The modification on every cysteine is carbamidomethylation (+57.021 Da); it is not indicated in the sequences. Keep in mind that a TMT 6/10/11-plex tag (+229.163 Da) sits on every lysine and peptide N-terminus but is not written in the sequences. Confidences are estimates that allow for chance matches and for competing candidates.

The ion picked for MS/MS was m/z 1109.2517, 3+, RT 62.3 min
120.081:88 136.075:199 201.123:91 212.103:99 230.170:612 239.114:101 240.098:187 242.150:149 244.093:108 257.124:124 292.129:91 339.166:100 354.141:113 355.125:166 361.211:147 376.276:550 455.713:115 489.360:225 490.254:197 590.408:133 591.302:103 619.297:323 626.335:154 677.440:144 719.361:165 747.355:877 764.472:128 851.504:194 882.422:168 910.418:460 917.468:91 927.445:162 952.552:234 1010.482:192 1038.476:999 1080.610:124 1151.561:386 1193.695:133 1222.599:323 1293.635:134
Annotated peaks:
1038.476	b6
747.355	b4
230.170	cleaved tag
376.276	y1
910.418	b5
1151.561	b7
619.297	b3
1222.599	b8
952.552	y7
489.360	y2
136.075	imm(Y)
490.254	b2
851.504	y6
1010.482	a6
882.422	a5
719.361	a4
242.150	internal-QI
361.211	b1
677.440	y4
1293.635	b9
590.408	y3
1193.695	y9
764.472	y5
257.124	internal-QQ
1080.610	y8
244.093	internal-QD
591.302	a3
292.129	internal-QY
Candidate sequences:
1) MEEQYQIAAQQDLQQVLQTSSSTLK 99%
Modifications: only the fixed ones
Calculated monoisotopic mass: 3324.7277 Da
Error: +1.7 ppm
Matched intensity: 84%
Protein's organism: Rattus norvegicus
Stretches of unproven order: Q10-V16

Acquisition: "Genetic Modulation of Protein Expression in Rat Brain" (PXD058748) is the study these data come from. Source organism: Rattus norvegicus. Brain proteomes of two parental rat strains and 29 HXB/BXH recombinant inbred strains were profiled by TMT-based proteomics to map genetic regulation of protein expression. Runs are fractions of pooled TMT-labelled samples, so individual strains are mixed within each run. The sample: material: whole brain. Digestion: trypsin. Acquisition: HCD on Orbitrap Fusion.